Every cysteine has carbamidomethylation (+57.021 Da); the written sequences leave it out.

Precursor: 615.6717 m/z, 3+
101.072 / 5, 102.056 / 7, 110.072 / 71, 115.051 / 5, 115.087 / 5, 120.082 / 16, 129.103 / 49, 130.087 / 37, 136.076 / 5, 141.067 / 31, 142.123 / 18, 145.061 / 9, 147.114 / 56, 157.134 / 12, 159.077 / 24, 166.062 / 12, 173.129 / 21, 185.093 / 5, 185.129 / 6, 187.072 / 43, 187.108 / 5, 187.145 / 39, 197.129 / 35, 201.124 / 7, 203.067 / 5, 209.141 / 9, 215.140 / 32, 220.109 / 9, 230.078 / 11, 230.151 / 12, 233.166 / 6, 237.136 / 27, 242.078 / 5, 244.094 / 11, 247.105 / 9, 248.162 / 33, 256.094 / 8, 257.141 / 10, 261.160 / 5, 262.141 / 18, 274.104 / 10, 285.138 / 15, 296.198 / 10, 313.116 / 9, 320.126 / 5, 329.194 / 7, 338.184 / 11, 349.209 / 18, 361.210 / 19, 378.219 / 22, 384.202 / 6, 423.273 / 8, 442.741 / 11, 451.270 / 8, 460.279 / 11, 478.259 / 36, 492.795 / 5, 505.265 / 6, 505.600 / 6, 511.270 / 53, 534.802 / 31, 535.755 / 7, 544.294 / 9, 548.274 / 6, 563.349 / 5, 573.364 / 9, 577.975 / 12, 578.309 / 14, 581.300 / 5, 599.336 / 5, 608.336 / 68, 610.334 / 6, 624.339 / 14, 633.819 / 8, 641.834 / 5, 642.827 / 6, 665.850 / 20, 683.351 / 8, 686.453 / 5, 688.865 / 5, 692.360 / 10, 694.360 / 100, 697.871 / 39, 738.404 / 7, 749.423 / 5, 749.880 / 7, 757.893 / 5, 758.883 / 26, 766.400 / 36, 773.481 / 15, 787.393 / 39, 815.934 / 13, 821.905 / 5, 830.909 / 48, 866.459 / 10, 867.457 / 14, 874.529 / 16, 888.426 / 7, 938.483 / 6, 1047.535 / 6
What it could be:
1) ITVHFINRDGETLTTK: 99%
Modified residues: none
Monoisotopic mass: 1843.9792 Da
Mass error: +7.6 ppm
Organism: Homo sapiens
Observed mass: 1843.993 Da
Stretches of unproven order: I6-E11
Identified fragments: {"imm E": 102.056, "imm H": 110.072, "imm F": 120.082, "y(1)-H2O": 129.103, "y(1)-NH3": 130.087, "y(1)": 147.114, "a(2)": 187.145, "b(2)-H2O": 197.129, "b(2)": 215.140, "y(2)-H2O": 230.151, "y(2)": 248.162, "b(3)-H2O": 296.198, "y(6)-NH3++": 338.184, "y(3)": 349.209, "int VHF": 384.202, "a(4)": 423.273, "b(4)": 451.270, "y(13)+++": 511.270, "y(14)+++": 544.294, "y(15)+++": 577.975, "y(15)+++ M+1": 578.309, "y(11)++": 624.339, "b(11)++": 641.834, "b(12)-H2O++": 683.351, "y(12)-H2O++": 688.865, "b(12)++": 692.360, "y(12)++": 697.871, "y(13)-NH3++": 757.893, "y(13)++": 766.400, "y(14)++": 815.934, "y(15)++": 866.459}
Looks chimeric with: GGDQTSLLVVDK [z=2] - b(2) 115.051, b(3) 230.078, y(2) 262.141, y(3) 361.210, y(4) 460.279, y(5) 573.364, y(6) 686.453, y(7) 773.481, y(8) 874.529

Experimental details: This one is from Homo sapiens. Recorded for this sample: method: Q Exactive, LC-MS/MS. The peptides come from proteins digested with trypsin. Fragmented by HCD.